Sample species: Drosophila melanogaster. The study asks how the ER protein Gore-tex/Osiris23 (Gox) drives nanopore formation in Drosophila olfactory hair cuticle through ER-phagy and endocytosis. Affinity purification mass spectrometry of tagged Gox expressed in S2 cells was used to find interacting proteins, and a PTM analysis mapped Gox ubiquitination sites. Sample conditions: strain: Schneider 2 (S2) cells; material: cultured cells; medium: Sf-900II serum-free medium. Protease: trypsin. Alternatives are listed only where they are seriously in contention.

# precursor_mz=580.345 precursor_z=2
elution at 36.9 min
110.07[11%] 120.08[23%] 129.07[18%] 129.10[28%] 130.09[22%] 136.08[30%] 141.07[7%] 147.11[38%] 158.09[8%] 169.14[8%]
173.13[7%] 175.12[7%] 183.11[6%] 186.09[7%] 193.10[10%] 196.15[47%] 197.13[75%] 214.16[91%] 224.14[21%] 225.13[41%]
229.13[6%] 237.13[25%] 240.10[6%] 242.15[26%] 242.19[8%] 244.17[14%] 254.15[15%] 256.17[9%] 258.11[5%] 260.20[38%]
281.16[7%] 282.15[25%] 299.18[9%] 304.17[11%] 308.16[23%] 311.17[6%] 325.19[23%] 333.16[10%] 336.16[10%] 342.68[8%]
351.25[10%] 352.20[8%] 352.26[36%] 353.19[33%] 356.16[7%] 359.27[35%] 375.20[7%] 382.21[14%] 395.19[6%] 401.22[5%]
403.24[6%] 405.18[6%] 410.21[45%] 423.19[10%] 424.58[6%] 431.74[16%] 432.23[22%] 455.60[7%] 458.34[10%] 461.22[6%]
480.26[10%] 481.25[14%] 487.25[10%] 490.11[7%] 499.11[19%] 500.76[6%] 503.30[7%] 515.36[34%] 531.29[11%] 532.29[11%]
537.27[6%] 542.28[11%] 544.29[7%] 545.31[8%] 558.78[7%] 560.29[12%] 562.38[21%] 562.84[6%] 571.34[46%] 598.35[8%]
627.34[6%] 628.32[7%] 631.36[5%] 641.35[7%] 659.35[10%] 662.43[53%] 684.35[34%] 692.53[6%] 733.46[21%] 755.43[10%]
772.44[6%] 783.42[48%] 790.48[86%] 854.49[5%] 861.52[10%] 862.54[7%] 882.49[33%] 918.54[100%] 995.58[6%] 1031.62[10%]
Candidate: QLGAGAFGVVLK, very high, 99%
Theoretical neutral mass: 1158.6761 Da; Explained intensity: 59%; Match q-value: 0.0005; Precursor neutral mass: 1158.675 Da
Fragment matches:
* 120.08 = imm(F)
* 129.07 = internal-GA
* 129.10 = y1-H2O
* 130.09 = y1-NH3
* 147.11 = y1
* 186.09 = internal-GAG
* 214.16 = a2
* 224.14 = b2-H2O
* 225.13 = b2-NH3
* 242.15 = b2
* 242.19 = y2-H2O
* 256.17 = internal-GVV
* 260.20 = y2
* 281.16 = b3-H2O
* 282.15 = b3-NH3
* 299.18 = b3
* 304.17 = internal-FGV
* 333.16 = internal-GAFG
* 352.20 = b4-H2O
* 353.19 = b4-NH3
* 359.27 = y3
* 403.24 = internal-FGVV
* 410.21 = b5-NH3
* 458.34 = y4
* 480.26 = b6-H2O
* 481.25 = b6-NH3
* 515.36 = y5
* 571.34 = precursor-H2O^2
* 662.43 = y6
* 684.35 = b8-H2O
* 733.46 = y7
* 783.42 = b9-H2O
* 790.48 = y8
* 861.52 = y9
* 882.49 = b10-H2O
* 918.54 = y10
* 995.58 = b11-H2O